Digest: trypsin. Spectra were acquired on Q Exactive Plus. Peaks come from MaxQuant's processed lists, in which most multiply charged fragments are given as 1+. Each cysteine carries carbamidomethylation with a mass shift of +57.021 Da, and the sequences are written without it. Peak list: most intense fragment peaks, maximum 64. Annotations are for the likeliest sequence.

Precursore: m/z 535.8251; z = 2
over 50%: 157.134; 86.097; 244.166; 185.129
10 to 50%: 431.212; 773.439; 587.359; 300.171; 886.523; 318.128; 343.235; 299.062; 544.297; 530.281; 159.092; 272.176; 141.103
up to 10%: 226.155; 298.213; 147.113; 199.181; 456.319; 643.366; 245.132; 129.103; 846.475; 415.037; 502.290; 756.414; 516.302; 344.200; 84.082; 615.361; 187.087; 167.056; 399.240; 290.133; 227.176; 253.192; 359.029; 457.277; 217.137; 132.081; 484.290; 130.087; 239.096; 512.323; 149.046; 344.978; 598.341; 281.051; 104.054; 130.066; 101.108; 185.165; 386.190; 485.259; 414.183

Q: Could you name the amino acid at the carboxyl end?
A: K (lysine).

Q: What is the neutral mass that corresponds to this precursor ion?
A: Take the m/z, subtract 1.00728, multiply what remains by 2, and you get 1069.636 Da.

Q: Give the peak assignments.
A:
mz,ion
147.11,y1 +K
244.17,y2 +P
343.24,y3 +V
456.32,y4 +I
587.36,y5 +M
773.44,y6 +W
886.52,y7 +L
185.13,b2 +AI
298.21,b3 +L
484.29,b4 +W
129.10,y1-H2O
130.09,y1-NH3
226.16,y2-H2O
756.41,y6-NH3
157.13,a2
199.18,int IL-CO
217.14,int MI-CO
227.18,int IL
245.13,int MI
272.18,int LW-CO
290.13,int WM-CO
300.17,int LW
318.13,int WM
344.20,int MIV
431.21,int LWM
530.28,int WMIV
544.30,int ILWM
84.08,imm K-NH3
86.10,imm L/I
101.11,imm K
104.05,imm M
159.09,imm W

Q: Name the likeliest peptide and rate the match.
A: AILWMIVPK [99%]

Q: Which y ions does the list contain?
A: y1, y2, y3, y4, y5, y6 and y7.

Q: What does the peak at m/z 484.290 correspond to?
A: m/z 484.290 is labelled b4, which refers to the first 4 residues (AILW), charge 1+.

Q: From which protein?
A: DNA-directed RNA polymerase subunit beta' (rpoC, A0A7H8UAG5), residues 577 to 585.

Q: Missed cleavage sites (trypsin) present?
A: Zero missed sites.